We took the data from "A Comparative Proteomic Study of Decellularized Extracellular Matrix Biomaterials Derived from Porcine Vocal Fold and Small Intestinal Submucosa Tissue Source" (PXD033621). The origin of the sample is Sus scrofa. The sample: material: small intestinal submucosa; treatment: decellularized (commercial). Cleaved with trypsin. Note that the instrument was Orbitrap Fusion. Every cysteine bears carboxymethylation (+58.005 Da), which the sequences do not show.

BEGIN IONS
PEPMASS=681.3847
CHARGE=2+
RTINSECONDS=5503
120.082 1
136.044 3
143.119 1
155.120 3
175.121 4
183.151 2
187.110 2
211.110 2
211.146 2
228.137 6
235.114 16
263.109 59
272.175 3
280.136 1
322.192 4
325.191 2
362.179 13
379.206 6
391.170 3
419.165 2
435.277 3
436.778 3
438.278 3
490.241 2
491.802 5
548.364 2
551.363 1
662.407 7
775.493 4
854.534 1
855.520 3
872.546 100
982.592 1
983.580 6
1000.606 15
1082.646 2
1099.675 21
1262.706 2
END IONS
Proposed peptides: {"VM(+31.99)VQPINLIFR": 0.90}
Modified residues: dioxidation on M2
Molecular formula: C62H104N16O16S
Calculated monoisotopic mass: 1360.7537 Da
Precursor error: +0.8 ppm
Share of listed intensity explained: 91%
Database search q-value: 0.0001
From protein: Small nuclear ribonucleoprotein E (SNRPE, A1XQR9)
Location: 13-23
Organism: Sus scrofa
Order not fixed by the main ion series: none
Peak assignments: y1 +R at 175.12, y2 +F at 322.19, y3 +I at 435.28, y4 +L at 548.36, y5 +N at 662.41, y6 +I at 775.49, y7 +P at 872.55, y7 2+ at 436.78, y8 +Q at 1000.61, y9 +V at 1099.68, y10 +M(+31.99) at 1262.71, b2 +VM(+31.99) at 263.11, b3 +V at 362.18, b4 +Q at 490.24, y7-NH3 at 855.52, y8-NH3 at 983.58, y9-NH3 at 1082.65, a2 at 235.11, internal-PI-CO at 183.15, internal-PI at 211.15, internal-VQ at 228.14, internal-VQP at 325.19, internal-M(+31.99)VQ at 391.17, internal-VQPI at 438.28, internal-PINLI at 551.36, Imm-F at 120.08